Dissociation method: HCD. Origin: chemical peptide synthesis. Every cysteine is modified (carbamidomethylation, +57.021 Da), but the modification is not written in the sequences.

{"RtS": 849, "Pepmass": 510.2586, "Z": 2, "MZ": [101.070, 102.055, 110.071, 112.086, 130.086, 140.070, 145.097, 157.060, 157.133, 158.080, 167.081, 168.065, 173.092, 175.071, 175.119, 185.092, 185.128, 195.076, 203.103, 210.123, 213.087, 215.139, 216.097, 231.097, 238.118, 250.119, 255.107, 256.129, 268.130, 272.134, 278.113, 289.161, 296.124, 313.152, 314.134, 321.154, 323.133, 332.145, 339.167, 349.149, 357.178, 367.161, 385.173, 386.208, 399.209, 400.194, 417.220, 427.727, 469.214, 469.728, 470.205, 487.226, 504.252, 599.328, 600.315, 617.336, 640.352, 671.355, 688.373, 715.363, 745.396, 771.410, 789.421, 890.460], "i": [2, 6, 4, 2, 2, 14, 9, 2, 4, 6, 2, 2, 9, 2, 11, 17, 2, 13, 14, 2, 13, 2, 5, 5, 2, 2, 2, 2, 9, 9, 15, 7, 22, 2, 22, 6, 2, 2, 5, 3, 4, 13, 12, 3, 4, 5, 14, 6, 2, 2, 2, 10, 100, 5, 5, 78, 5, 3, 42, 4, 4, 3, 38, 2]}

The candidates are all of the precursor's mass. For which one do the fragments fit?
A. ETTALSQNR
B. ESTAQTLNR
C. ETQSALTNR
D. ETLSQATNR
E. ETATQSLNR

A - ETTALSQNR. Tally of matched b and y ions: 10 for A, 3 for B, 5 for C, 5 for D and 6 for E.

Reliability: high, 99%
Fragment matches: 101.070 = imm(Q); 102.055 = a(1); 112.086 = imm(R-NH3); 145.097 = internal TA-CO; 157.133 = internal AL-CO; 173.092 = internal TA; 175.119 = y(1); 185.128 = internal AL; 203.103 = a(2); 213.087 = b(2)-H2O; 216.097 = internal SQ; 231.097 = b(2); 272.134 = y(2)-NH3; 289.161 = y(2); 314.134 = b(3)-H2O; 332.145 = b(3); 385.173 = b(4)-H2O; 386.208 = y(7)-H2O 2+; 399.209 = y(3)-H2O; 400.194 = y(3)-NH3; 417.220 = y(3); 487.226 = y(4)-NH3; 504.252 = y(4); 599.328 = y(5)-H2O; 600.315 = y(5)-NH3; 617.336 = y(5); 688.373 = y(6); 771.410 = y(7)-H2O; 789.421 = y(7); 890.460 = y(8)